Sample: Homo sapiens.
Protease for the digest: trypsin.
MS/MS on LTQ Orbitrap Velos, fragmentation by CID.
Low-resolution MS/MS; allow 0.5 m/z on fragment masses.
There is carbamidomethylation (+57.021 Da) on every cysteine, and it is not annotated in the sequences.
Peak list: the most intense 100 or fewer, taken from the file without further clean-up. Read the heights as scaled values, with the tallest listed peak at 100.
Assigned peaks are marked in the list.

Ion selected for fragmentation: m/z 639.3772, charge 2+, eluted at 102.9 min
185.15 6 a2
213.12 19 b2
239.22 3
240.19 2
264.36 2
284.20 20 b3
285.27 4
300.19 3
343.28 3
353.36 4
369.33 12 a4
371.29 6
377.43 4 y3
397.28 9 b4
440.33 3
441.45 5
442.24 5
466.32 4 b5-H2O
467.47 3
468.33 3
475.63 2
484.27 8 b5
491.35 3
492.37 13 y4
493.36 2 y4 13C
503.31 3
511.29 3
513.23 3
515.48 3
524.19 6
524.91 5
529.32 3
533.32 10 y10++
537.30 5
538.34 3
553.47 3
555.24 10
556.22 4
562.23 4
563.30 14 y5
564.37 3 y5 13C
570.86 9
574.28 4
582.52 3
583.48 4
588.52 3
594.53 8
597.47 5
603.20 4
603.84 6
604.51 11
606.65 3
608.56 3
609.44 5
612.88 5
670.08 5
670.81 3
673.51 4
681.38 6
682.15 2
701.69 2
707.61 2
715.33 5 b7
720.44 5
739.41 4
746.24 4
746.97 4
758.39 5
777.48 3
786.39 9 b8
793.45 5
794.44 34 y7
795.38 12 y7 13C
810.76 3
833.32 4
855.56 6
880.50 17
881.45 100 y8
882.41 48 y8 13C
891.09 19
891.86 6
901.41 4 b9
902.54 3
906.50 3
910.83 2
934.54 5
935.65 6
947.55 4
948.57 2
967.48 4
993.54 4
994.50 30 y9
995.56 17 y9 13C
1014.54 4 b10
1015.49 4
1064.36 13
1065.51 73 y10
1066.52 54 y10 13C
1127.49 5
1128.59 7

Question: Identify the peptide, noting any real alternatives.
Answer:
- IVAISCAADILK[Label:2H(4)] - 98%

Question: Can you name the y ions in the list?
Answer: y3, y4, y5, y7, y8, y9 and y10.

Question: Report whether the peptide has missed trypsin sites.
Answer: No, none.

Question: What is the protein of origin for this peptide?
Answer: Proteasome adapter and scaffold protein ECM29 (ECPAS, Q5VYK3), residues 1633 to 1644.

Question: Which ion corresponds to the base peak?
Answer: Assignment for m/z 881.45: y8, i.e. the last 8 residues (SCAADILK), charge 1+.